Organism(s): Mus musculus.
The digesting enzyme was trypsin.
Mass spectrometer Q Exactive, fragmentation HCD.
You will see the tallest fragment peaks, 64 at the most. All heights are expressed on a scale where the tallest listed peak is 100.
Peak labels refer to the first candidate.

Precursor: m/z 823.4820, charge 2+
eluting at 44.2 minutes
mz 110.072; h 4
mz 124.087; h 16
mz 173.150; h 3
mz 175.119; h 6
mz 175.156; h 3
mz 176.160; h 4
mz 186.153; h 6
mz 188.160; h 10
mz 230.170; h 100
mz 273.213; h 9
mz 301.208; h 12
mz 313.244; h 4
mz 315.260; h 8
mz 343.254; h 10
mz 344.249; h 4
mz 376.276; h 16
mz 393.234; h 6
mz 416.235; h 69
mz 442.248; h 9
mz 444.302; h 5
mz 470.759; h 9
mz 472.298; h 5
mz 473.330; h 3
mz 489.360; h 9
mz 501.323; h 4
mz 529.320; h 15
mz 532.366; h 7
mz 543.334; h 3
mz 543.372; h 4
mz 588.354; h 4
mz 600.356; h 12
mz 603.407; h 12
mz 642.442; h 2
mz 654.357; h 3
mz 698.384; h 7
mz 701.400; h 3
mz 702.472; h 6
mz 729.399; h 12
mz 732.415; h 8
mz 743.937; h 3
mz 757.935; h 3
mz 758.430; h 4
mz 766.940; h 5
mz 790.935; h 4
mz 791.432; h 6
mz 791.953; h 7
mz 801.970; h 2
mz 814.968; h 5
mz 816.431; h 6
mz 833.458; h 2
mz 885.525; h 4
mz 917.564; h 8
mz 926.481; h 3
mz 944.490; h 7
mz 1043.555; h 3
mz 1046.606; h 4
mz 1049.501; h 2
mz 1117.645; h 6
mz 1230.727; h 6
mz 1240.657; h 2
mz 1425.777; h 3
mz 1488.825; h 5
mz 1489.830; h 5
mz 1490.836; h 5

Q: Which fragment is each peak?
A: 489.360 (y2 +K[TMT6plex]L), 603.407 (y3 +N), 702.472 (y4 +V), 917.564 (y6 +SQ), 1046.606 (y7 +E), 1117.645 (y8 +A), 1230.727 (y9 +I), 301.208 (b1 +[TMT6plex]-A), 416.235 (b2 +D), 529.320 (b3 +I), 600.356 (b4 +A), 729.399 (b5 +E), 816.431 (b6 +S), 944.490 (b7 +Q), 1043.555 (b8 +V), 757.935 (b10++ +NK[TMT6plex]), 926.481 (b7-H2O), 273.213 (a1), 501.323 (a3), 701.400 (a5), 814.968 (precursor-NH3++), 230.170 (cleaved tag), 758.430 (b10++ 13C)

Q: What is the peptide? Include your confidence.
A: [TMT6plex]-ADIAESQVNK[TMT6plex]L
Estimated probability: 99%